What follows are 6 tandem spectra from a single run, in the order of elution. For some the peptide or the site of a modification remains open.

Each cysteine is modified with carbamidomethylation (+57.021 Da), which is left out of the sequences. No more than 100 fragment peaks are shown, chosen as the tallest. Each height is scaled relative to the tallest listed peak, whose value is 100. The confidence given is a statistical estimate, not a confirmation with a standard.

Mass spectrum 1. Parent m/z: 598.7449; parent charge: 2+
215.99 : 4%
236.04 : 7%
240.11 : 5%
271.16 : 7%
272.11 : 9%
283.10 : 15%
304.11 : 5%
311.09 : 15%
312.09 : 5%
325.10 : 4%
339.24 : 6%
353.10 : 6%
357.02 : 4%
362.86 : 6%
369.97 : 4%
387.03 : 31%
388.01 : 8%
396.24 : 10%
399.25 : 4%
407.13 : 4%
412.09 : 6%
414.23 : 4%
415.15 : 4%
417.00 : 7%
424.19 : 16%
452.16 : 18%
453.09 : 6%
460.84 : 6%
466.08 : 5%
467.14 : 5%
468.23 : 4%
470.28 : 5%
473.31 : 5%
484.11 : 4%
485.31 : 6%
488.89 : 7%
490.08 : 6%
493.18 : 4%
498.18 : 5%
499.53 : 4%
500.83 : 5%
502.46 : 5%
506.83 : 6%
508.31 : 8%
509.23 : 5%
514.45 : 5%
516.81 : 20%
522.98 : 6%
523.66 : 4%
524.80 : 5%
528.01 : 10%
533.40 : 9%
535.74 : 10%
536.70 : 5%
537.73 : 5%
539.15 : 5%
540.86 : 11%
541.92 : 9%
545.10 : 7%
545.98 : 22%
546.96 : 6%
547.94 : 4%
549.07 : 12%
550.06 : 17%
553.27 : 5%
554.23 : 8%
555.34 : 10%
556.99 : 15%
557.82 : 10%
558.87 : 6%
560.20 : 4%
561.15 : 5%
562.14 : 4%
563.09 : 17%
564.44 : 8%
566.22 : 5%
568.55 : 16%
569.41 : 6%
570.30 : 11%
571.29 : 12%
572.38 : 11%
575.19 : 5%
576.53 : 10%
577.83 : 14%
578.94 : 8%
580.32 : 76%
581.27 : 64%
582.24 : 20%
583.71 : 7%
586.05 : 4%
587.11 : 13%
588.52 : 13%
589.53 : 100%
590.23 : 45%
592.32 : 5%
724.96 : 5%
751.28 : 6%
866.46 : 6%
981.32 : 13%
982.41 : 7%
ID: NTDDDQGFER, probability 0.60
Identified fragments: b2 = 215.99 | y2 = 304.11 | y4 = 508.31 | b5 = 561.15 | parent-H2O++ = 589.53 | y6 = 751.28 | y7 = 866.46 | y8 = 981.32 | y8 isotope = 982.41

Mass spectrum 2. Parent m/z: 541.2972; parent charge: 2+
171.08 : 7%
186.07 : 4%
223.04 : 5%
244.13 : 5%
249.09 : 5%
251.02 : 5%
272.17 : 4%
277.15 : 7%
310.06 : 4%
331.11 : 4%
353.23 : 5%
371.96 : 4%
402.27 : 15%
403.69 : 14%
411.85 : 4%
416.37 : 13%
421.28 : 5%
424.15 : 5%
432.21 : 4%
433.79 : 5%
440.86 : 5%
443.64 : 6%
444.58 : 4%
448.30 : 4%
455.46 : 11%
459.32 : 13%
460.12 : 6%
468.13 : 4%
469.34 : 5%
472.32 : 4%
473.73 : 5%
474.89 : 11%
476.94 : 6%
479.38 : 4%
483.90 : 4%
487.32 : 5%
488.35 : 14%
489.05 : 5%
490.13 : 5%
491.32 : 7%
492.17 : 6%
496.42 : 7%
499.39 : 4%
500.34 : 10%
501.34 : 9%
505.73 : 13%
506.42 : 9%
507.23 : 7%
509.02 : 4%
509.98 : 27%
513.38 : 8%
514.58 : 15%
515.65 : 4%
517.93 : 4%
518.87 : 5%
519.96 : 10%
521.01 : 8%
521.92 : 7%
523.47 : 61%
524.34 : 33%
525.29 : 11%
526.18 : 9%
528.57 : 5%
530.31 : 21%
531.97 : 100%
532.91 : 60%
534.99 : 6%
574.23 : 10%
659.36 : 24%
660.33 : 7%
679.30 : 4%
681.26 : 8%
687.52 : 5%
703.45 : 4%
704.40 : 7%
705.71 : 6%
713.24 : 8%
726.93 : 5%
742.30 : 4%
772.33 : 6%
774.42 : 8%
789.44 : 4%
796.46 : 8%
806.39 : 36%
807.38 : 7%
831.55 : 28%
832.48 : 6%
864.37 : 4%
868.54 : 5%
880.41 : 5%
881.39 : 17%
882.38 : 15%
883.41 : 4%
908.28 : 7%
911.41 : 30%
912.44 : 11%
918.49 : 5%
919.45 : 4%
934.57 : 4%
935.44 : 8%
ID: YSGSIDALKK, probability 0.98
Precursor mass error: -1.5 ppm
Share of listed intensity explained: 20%
Identified fragments: a2 = 223.04 | b2 = 251.02 | y8++ = 416.37 | y4 = 459.32 | parent-H2O++ = 531.97 | y5 = 574.23 | y6 = 687.52 | y7 = 774.42 | b8-H2O = 789.44 | y8 = 831.55 | y8 isotope = 832.48 | b9 = 935.44

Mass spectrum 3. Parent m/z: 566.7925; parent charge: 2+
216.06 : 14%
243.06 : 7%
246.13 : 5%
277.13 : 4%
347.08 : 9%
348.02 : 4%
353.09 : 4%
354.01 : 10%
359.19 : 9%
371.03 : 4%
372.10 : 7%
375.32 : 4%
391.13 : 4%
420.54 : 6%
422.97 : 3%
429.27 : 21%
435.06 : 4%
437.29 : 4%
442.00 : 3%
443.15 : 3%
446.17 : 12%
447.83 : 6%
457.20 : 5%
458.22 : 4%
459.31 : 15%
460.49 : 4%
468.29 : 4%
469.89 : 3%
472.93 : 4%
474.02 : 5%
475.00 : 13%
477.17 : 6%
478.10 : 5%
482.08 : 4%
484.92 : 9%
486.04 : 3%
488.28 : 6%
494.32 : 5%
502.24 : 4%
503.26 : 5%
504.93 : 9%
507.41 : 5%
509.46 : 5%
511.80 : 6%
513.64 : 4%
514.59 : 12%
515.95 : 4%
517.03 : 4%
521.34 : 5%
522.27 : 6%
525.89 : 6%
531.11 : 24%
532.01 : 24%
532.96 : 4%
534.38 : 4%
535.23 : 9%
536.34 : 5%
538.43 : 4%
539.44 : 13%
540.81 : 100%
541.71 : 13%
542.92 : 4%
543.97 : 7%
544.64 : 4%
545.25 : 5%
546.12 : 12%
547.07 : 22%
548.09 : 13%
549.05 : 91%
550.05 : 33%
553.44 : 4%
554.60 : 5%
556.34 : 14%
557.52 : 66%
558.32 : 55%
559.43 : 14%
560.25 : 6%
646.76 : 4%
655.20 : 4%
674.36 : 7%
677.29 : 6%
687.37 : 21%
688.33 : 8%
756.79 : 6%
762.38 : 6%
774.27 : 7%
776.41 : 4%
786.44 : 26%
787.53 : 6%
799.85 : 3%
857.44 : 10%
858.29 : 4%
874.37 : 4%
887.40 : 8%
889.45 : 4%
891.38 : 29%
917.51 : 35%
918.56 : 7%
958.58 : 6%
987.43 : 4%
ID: SQMVQAELAR, probability 0.98
Precursor mass error: -0.2 ppm
Share of listed intensity explained: 27%
Identified fragments: b2 = 216.06 | y2 = 246.13 | b3 = 347.08 | y3 = 359.19 | b4-NH3 = 429.27 | b4 = 446.17 | y8++ = 459.31 | y4 = 488.28 | b5-H2O = 556.34 | parent-H2O++ = 557.52 | y6 = 687.37 | y6 isotope = 688.33 | b7 = 774.27 | y7 = 786.44 | y7 isotope = 787.53 | b8 = 887.40 | y8 = 917.51 | y8 isotope = 918.56

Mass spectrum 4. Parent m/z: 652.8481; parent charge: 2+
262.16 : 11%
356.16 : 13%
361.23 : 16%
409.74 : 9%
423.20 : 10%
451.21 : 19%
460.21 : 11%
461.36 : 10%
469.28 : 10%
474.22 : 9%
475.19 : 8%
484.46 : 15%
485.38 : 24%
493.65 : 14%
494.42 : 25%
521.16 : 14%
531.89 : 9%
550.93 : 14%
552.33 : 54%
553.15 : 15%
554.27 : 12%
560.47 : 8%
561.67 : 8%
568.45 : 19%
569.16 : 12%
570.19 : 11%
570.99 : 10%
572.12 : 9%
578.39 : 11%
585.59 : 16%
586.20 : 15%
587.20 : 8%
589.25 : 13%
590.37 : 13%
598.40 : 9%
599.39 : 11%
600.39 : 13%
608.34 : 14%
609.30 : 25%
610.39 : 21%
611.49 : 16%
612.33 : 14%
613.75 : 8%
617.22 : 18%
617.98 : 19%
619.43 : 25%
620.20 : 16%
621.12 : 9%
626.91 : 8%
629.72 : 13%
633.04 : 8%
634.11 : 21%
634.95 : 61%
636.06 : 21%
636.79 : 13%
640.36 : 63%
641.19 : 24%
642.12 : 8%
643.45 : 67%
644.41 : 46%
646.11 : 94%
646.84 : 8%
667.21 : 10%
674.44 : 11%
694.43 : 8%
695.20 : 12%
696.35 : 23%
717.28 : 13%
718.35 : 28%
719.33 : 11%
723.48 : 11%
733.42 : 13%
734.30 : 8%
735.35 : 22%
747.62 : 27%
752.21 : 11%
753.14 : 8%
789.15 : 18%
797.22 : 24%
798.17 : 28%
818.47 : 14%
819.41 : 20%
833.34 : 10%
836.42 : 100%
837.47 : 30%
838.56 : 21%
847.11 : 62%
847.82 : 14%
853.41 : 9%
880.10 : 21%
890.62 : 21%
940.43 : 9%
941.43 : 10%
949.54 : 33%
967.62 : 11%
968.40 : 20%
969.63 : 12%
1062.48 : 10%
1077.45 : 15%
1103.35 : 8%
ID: ELLITCTQAQK, probability 0.60
Identified fragments: b3 = 356.16 | b4 = 469.28 | y4 = 474.22 | b5-H2O = 552.33 | b5-H2O isotope = 553.15 | parent-H2O++ = 643.45 | y6 = 735.35 | y7 = 836.42 | y7 isotope = 837.47 | b8-H2O = 941.43 | y8 = 949.54 | y9 = 1062.48

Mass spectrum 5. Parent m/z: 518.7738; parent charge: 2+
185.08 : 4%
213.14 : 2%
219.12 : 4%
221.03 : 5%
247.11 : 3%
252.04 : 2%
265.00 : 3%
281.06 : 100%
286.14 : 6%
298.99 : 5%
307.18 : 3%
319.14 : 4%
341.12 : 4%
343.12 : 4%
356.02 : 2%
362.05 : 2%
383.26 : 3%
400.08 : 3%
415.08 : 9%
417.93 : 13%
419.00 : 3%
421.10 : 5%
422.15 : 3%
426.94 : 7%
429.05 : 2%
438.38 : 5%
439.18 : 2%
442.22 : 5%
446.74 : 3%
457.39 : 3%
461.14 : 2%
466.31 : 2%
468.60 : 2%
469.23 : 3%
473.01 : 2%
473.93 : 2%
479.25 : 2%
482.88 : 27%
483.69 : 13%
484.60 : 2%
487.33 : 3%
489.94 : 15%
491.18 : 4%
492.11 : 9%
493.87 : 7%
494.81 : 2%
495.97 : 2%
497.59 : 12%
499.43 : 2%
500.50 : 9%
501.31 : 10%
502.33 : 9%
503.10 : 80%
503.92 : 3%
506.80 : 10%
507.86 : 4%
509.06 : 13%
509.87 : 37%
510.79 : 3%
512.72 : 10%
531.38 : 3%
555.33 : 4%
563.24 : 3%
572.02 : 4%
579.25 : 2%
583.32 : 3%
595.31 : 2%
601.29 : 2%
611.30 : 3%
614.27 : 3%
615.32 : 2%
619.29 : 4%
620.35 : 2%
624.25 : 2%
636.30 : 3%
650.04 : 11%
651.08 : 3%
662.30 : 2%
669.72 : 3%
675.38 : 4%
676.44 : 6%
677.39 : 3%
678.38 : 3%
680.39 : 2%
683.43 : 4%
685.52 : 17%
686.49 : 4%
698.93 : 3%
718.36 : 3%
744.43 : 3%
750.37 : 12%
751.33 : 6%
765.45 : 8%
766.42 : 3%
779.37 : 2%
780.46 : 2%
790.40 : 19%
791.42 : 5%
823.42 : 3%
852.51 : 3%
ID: VFDGSLVGSR, probability 0.75
Identified fragments: a2 = 219.12 | b2 = 247.11 | y3 = 319.14 | b3 = 362.05 | parent-H2O++ = 509.87 | y5 = 531.38 | b6 = 619.29 | y7 = 675.38 | b7 = 718.36 | y8 = 790.40 | y8 isotope = 791.42

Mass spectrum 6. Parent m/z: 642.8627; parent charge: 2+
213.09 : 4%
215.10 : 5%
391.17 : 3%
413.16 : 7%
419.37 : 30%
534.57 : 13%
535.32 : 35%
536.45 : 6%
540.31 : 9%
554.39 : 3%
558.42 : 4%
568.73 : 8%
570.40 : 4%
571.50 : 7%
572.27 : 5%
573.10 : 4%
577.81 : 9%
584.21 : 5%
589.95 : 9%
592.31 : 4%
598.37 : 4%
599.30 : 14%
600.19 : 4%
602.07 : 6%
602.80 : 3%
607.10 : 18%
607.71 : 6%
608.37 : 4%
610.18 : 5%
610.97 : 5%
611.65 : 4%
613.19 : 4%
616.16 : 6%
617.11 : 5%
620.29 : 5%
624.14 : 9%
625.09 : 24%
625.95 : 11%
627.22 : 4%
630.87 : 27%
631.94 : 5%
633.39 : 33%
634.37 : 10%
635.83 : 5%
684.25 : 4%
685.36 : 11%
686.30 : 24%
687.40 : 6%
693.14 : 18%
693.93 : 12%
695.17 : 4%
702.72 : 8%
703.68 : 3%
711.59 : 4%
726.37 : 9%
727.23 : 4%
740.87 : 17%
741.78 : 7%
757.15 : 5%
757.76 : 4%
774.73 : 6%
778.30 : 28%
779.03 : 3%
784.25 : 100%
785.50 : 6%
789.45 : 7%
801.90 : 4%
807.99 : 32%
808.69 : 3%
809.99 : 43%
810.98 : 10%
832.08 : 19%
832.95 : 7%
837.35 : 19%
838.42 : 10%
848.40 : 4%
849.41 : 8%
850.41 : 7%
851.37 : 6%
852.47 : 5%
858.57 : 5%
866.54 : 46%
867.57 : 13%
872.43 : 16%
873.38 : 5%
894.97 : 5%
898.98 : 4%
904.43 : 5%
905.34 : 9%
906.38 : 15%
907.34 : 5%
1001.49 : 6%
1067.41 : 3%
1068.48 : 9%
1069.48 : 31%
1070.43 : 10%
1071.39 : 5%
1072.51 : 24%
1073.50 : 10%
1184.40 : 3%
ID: none found

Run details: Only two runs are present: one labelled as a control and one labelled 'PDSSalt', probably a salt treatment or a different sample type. The proteins had been digested by trypsin. Fragmentation was done with CID. Fragment tolerance: 0.5 m/z.